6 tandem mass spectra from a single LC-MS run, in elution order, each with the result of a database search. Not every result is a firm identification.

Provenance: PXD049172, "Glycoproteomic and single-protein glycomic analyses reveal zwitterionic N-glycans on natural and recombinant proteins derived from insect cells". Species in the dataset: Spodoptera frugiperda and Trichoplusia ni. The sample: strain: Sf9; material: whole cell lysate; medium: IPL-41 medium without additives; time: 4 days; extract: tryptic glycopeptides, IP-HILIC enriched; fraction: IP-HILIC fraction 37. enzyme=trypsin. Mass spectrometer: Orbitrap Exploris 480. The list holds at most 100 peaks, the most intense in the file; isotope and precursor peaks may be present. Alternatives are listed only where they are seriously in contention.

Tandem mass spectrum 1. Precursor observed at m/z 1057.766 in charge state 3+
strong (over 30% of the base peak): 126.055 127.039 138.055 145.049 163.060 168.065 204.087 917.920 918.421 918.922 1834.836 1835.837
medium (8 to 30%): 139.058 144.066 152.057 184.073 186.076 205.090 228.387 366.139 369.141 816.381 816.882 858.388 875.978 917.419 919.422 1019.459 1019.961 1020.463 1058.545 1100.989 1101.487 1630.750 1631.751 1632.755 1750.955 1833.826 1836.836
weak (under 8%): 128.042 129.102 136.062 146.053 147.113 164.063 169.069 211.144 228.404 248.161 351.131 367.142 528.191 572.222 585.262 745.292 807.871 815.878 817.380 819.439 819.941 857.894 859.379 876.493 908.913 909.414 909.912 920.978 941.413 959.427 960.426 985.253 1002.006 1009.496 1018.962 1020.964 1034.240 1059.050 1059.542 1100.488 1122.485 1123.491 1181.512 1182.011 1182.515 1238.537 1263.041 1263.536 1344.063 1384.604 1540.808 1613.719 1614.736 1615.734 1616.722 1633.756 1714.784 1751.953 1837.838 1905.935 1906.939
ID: TSTASHC(cam)LTYN(HexNAc2Hex7)FTK, probability 90%
Formula: C128H203N21O69S
Monoisotopic mass: 3170.2742 Da
Cleavages seen: 6 of 13
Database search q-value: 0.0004
Peak labels:
  129.102 y1-H2O
  138.055 oxonium HexNAc fragment
  139.058 oxonium HexNAc fragment isotope
  144.066 oxonium HexNAc fragment
  147.113 y1
  168.065 oxonium HexNAc-2H2O
  169.069 oxonium HexNAc-2H2O isotope
  186.076 oxonium HexNAc-H2O
  204.087 oxonium HexNAc
  205.090 oxonium HexNAc isotope
  248.161 y2
  366.139 oxonium HexHexNAc
  367.142 oxonium HexHexNAc isotope
  528.191 oxonium Hex2HexNAc
  585.262 b6
  745.292 b7
  815.878 Y0++
  917.419 Y1++
  941.413 b9-H2O
  959.427 b9
  960.426 b9 isotope
  1018.962 Y2++
  1122.485 b10
  1123.491 b10 isotope
  1630.750 Y0
  1833.826 Y1

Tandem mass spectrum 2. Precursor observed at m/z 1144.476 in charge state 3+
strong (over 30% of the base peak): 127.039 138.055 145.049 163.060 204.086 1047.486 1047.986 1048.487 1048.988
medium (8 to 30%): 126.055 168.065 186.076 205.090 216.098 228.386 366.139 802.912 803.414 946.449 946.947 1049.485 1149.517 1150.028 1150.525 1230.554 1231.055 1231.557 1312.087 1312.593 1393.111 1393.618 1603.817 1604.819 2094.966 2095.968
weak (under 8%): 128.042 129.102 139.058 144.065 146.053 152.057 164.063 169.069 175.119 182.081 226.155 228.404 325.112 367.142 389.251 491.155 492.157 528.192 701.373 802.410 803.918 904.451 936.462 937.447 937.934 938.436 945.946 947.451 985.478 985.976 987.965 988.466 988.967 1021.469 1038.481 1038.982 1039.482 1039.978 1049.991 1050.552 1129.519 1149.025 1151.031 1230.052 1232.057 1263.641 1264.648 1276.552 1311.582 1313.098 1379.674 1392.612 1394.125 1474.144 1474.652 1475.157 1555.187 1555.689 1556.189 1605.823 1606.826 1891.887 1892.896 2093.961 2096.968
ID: SQC(cam)DPKDDVLTN(HexNAc2Hex7)ETLR, probability 90%
Formula: C134H223N25O76S
Monoisotopic mass: 3430.4074 Da
Cleavages seen: 4 of 15
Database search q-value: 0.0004
Protein: SFRICE_011106 (LOC118271691, A0A2H1WY07)
Peak labels:
  138.055 oxonium HexNAc fragment
  139.058 oxonium HexNAc fragment isotope
  144.065 oxonium HexNAc fragment
  168.065 oxonium HexNAc-2H2O
  169.069 oxonium HexNAc-2H2O isotope
  175.119 y1
  186.076 oxonium HexNAc-H2O
  204.086 oxonium HexNAc
  205.090 oxonium HexNAc isotope
  216.098 b2
  366.139 oxonium HexHexNAc
  367.142 oxonium HexHexNAc isotope
  389.251 y3
  491.155 b4
  492.157 b4 isotope
  528.192 oxonium Hex2HexNAc
  945.946 Y0++
  946.449 Y0++ isotope
  946.947 Y0++ 2nd isotope
  947.451 Y0++ 3rd isotope
  1047.486 Y1++
  1149.025 Y2++
  1149.517 Y2++ isotope
  1150.028 Y2++ 2nd isotope
  1150.525 Y2++ 3rd isotope
  1230.052 Y3++
  2093.961 Y1

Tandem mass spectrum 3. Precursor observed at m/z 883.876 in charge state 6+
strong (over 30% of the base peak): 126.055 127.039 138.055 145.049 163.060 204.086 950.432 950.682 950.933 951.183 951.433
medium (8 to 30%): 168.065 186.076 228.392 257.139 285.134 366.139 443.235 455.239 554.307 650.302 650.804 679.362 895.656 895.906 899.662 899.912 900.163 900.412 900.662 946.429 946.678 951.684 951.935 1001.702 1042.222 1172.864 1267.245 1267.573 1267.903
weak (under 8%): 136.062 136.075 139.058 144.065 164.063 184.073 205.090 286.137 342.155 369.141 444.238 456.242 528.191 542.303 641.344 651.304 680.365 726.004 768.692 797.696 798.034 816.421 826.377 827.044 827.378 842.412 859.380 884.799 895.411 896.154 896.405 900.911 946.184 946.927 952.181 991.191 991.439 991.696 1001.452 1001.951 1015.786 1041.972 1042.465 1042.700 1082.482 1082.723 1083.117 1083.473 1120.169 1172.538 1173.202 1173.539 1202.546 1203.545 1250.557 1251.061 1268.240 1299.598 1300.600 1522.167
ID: HFGLVSGGSYN(HexNAc2Hex8)SSQGC(cam)RPYEIPPC(cam)EHHVPGNR, probability 90%
Formula: C218H333N51O98S2
Monoisotopic mass: 5297.2083 Da
Cleavages seen: 14 of 31
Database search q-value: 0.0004
Peak labels:
  136.075 imm Y
  138.055 oxonium HexNAc fragment
  139.058 oxonium HexNAc fragment isotope
  144.065 oxonium HexNAc fragment
  168.065 oxonium HexNAc-2H2O
  186.076 oxonium HexNAc-H2O
  204.086 oxonium HexNAc
  205.090 oxonium HexNAc isotope
  257.139 a2
  285.134 b2
  286.137 b2 isotope
  342.155 b3
  366.139 oxonium HexHexNAc
  443.235 y4
  444.238 y4 isotope
  455.239 b4
  456.242 b4 isotope
  528.191 oxonium Hex2HexNAc
  542.303 y5
  554.307 b5
  641.344 b6
  650.302 y11++
  650.804 y11++ isotope
  651.304 y11++ 2nd isotope
  679.362 y6
  680.365 y6 isotope
  816.421 y7
  826.377 y21+++
  842.412 b9
  899.662 Y0++++
  899.912 Y0++++ isotope
  900.163 Y0++++ 2nd isotope
  900.412 Y0++++ 3rd isotope
  946.429 b18++
  946.927 b18++ isotope
  950.432 Y1++++
  950.682 Y1++++ isotope
  950.933 Y1++++ 2nd isotope
  951.183 Y1++++ 3rd isotope
  1083.473 b20-H2O++
  1202.546 y10
  1203.545 y10 isotope
  1299.598 y11
  1300.600 y11 isotope

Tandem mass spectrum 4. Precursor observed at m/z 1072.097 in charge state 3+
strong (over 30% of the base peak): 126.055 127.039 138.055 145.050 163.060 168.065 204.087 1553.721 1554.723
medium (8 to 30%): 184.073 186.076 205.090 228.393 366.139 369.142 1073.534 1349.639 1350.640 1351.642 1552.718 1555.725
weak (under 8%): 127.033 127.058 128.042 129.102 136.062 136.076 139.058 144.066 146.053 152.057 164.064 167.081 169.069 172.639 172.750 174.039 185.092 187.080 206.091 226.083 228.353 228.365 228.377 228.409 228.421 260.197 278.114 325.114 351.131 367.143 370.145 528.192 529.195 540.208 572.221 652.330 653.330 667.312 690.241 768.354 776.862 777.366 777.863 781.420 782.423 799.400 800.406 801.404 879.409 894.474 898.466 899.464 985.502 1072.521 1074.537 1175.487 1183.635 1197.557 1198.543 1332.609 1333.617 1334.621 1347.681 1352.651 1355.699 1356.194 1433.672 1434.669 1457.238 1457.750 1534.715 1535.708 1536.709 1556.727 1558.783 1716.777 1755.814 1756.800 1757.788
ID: YN(HexNAc2Hex9)SSVFNYDIK, probability 90%
Formula: C132H204N16O75
Monoisotopic mass: 3213.2641 Da
Cleavages seen: 6 of 10
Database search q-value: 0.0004
Protein: Transmembrane protein 231 (LOC118273089, A0A2H1V3D2)
Peak labels:
  129.102 y1-H2O
  136.076 imm Y
  138.055 oxonium HexNAc fragment
  139.058 oxonium HexNAc fragment isotope
  144.066 oxonium HexNAc fragment
  168.065 oxonium HexNAc-2H2O
  169.069 oxonium HexNAc-2H2O isotope
  186.076 oxonium HexNAc-H2O
  187.080 oxonium HexNAc-H2O isotope
  204.087 oxonium HexNAc
  205.090 oxonium HexNAc isotope
  260.197 y2
  278.114 b2
  366.139 oxonium HexHexNAc
  367.143 oxonium HexHexNAc isotope
  528.192 oxonium Hex2HexNAc
  529.195 oxonium Hex2HexNAc isotope
  540.208 internal FNYD
  652.330 y5
  653.330 y5 isotope
  776.862 Y1++
  777.366 Y1++ isotope
  777.863 Y1++ 2nd isotope
  799.400 y6
  800.406 y6 isotope
  801.404 y6 2nd isotope
  898.466 y7
  899.464 y7 isotope
  985.502 y8
  1349.639 Y0
  1350.640 Y0 isotope
  1351.642 Y0 2nd isotope
  1352.651 Y0 3rd isotope
  1552.718 Y1
  1755.814 Y2

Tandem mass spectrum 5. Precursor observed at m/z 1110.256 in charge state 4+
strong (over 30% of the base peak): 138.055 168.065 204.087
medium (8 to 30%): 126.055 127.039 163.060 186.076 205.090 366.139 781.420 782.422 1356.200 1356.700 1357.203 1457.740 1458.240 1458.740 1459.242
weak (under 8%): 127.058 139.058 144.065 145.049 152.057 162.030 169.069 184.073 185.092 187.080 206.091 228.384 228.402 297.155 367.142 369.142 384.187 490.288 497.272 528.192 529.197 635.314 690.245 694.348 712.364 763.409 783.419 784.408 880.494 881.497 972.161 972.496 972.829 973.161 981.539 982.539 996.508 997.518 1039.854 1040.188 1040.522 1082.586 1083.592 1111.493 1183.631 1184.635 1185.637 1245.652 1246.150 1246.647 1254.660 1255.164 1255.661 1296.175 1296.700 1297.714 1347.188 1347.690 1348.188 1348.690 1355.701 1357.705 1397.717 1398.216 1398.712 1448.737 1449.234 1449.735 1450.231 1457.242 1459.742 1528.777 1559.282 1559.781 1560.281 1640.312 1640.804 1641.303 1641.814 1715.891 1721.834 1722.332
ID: SPAQLSQANVTNITTTVPGHTLEK, glycosylated (about 1931 Da of glycan, composition uncertain), probability 90%
Peak labels:
  138.055 oxonium HexNAc fragment
  139.058 oxonium HexNAc fragment isotope
  144.065 oxonium HexNAc fragment
  168.065 oxonium HexNAc-2H2O
  169.069 oxonium HexNAc-2H2O isotope
  185.092 b2
  186.076 oxonium HexNAc-H2O
  187.080 oxonium HexNAc-H2O isotope
  204.087 oxonium HexNAc
  205.090 oxonium HexNAc isotope
  206.091 oxonium HexNAc 2nd isotope
  297.155 internal PAQ
  366.139 oxonium HexHexNAc
  367.142 oxonium HexHexNAc isotope
  384.187 b4
  490.288 y4
  497.272 b5
  528.192 oxonium Hex2HexNAc
  529.197 oxonium Hex2HexNAc isotope
  635.314 internal PGHTLE
  694.348 b7-H2O
  712.364 b7
  763.409 y7-H2O
  781.420 y7
  782.422 y7 isotope
  783.419 y7 2nd isotope
  880.494 y8
  881.497 y8 isotope
  981.539 y9
  982.539 y9 isotope
  996.508 b10
  997.518 y19-NH3++
  1082.586 y10
  1083.592 y10 isotope
  1183.631 y11
  1184.635 y11 isotope
  1185.637 y11 2nd isotope
  1296.700 y12
  1297.714 y12 isotope
  1355.701 Y1++
  1457.242 Y2++
  1457.740 Y2++ isotope
  1458.240 Y2++ 2nd isotope
  1458.740 Y2++ 3rd isotope

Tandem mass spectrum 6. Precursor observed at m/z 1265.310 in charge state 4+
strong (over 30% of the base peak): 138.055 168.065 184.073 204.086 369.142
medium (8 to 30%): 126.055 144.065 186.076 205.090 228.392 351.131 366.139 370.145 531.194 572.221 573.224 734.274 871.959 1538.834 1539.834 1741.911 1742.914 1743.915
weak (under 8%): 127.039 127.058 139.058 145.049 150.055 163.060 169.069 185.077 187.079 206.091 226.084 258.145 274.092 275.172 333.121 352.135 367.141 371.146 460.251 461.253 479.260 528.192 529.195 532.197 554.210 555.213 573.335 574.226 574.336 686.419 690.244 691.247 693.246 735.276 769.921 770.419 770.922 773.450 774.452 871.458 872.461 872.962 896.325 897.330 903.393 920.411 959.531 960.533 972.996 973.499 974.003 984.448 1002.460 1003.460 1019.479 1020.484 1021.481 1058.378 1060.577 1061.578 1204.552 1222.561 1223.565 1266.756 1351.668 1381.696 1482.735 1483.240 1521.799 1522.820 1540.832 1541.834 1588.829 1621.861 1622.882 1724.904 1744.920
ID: unassigned